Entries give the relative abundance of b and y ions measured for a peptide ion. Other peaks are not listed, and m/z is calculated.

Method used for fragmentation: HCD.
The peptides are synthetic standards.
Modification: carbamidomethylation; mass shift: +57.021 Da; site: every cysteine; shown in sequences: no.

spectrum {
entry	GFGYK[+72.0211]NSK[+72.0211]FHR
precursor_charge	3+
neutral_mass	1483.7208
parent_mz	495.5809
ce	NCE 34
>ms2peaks
1060.55 : 28% y7 | 860.44 : 100% y6 |
826.37 : 3% b7 | 746.39 : 42% y5 |
659.36 : 22% y4 | 640.82 : 32% y9++ |
612.31 : 13% y8++ | 530.78 : 39% y7++ |
459.25 : 44% y3 | 430.72 : 9% y6++ |
373.70 : 5% y5++ | 330.18 : 2% y4++ |
312.18 : 33% y2 | 262.12 : 6% b3 |
230.13 : 2% y3++ | 205.10 : 22% b2 |
175.12 : 40% y1
}

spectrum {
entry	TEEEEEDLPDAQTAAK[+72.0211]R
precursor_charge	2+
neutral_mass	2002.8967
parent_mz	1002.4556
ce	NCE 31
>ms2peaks
1773.81 : 1% y15 | 1644.77 : 3% y14 |
1515.73 : 3% y13 | 1487.60 : 1% b13 |
1386.69 : 9% y12 | 1386.55 : 1% b12 |
1258.50 : 1% b11 | 1257.64 : 13% y11 |
1142.62 : 11% y10 | 1072.43 : 1% b9 |
1029.53 : 100% y9 | 975.38 : 6% b8 |
932.48 : 6% y8 | 915.40 : 1% b16++ |
887.41 : 6% y15++ | 862.29 : 10% b7 |
817.45 : 11% y7 | 747.27 : 4% b6 |
746.42 : 7% y6 | 618.36 : 9% y5 |
618.23 : 6% b5 | 571.81 : 1% y10++ |
517.31 : 7% y4 | 515.27 : 1% y9++ |
489.18 : 9% b4 | 446.27 : 8% y3 |
375.24 : 5% y2 | 360.14 : 9% b3 |
231.10 : 12% b2 | 175.12 : 8% y1
}

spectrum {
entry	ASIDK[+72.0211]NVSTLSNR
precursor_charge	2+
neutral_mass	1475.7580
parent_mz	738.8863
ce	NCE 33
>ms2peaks
1318.70 : 4% y11 | 1205.61 : 45% y10 |
1188.61 : 7% b11 | 1101.58 : 2% b10 |
1090.59 : 28% y9 | 890.47 : 78% y8 |
887.45 : 1% b8 | 800.41 : 5% b7 |
776.43 : 41% y7 | 701.35 : 3% b6 |
677.36 : 100% y6 | 659.85 : 1% y11++ |
651.83 : 1% b12++ | 590.33 : 22% y5 |
587.30 : 4% b5 | 551.29 : 1% b10++ |
545.80 : 1% y9++ | 489.28 : 14% y4 |
387.19 : 11% b4 | 376.19 : 22% y3 |
289.16 : 7% y2 | 272.16 : 3% b3 |
175.12 : 13% y1 | 159.08 : 10% b2
}

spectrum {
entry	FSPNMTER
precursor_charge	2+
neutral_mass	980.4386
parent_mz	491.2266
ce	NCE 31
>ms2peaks
834.38 : 9% y7 | 747.35 : 91% y6 |
650.29 : 40% y5 | 577.24 : 1% b5 |
536.25 : 29% y4 | 417.69 : 6% y7++ |
405.21 : 15% y3 | 374.18 : 100% y6++ |
332.16 : 1% b3 | 325.65 : 1% y5++ |
304.16 : 4% y2 | 268.63 : 1% y4++ |
235.11 : 27% b2 | 175.12 : 21% y1
}

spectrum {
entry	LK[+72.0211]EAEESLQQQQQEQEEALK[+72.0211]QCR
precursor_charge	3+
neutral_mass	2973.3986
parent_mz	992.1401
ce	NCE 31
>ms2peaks
1356.66 : 8% b11 | 1228.61 : 26% b10 |
1100.55 : 11% b9 | 859.40 : 6% b7 |
772.37 : 23% b6 | 663.32 : 9% y4 |
643.33 : 36% b5 | 514.29 : 23% b4 |
443.25 : 13% b3 | 386.69 : 8% b6++ |
314.21 : 46% b2 | 175.12 : 100% y1
}

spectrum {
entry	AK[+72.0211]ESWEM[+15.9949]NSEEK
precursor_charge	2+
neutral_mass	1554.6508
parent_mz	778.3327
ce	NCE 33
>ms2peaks
1284.50 : 16% y10 | 1155.46 : 16% y9 |
1151.47 : 9% b9 | 1068.43 : 9% y8 |
753.31 : 15% y6 | 606.27 : 20% y5 |
401.20 : 28% b3 | 276.16 : 30% y2 |
272.16 : 100% b2 | 147.11 : 78% y1
}

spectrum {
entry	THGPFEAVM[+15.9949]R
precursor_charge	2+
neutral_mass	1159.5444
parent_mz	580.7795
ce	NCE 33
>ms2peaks
922.45 : 49% y8 | 865.42 : 17% y7 |
839.40 : 2% b8 | 768.37 : 3% y6 |
740.34 : 2% b7 | 669.30 : 1% b6 |
621.30 : 3% y5 | 530.26 : 11% y9++ |
492.26 : 4% y4 | 461.73 : 1% y8++ |
433.22 : 2% y7++ | 421.22 : 1% y3 |
322.15 : 2% y2 | 296.14 : 23% b3 |
239.11 : 100% b2 | 175.12 : 10% y1
}

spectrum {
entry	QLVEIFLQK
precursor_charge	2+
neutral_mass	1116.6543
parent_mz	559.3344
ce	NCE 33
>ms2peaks
730.41 : 10% b6 | 648.41 : 71% y5 |
535.32 : 100% y4 | 470.26 : 22% b4 |
438.76 : 20% y7++ | 388.26 : 68% y3 |
275.17 : 94% y2 | 242.15 : 39% b2 |
147.11 : 79% y1
}

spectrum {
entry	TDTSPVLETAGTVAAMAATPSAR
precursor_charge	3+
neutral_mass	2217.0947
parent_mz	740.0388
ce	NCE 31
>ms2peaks
1274.65 : 1% y14 | 1203.61 : 4% y13 |
1173.56 : 5% b12 | 1072.52 : 5% b11 |
946.48 : 29% y10 | 875.44 : 14% y9 |
809.42 : 1% y17++ | 804.40 : 23% y8 |
673.36 : 42% y7 | 602.33 : 61% y6 |
601.28 : 12% b6 | 531.29 : 26% y5 |
523.28 : 1% y11++ | 502.21 : 3% b5 |
438.22 : 10% y9++ | 430.24 : 37% y4 |
405.16 : 7% b4 | 337.19 : 13% y7++ |
266.15 : 4% y5++ | 246.16 : 1% y2 |
217.08 : 10% b2 | 175.12 : 100% y1
}

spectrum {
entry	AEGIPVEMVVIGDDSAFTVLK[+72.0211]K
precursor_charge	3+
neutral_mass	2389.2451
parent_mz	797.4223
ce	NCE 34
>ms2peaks
1252.64 : 14% y11 | 878.53 : 11% y7 |
807.50 : 22% y6 | 660.43 : 17% y5 |
371.19 : 27% b4 | 347.23 : 26% y2 |
258.11 : 100% b3 | 201.09 : 37% b2 |
147.11 : 25% y1
}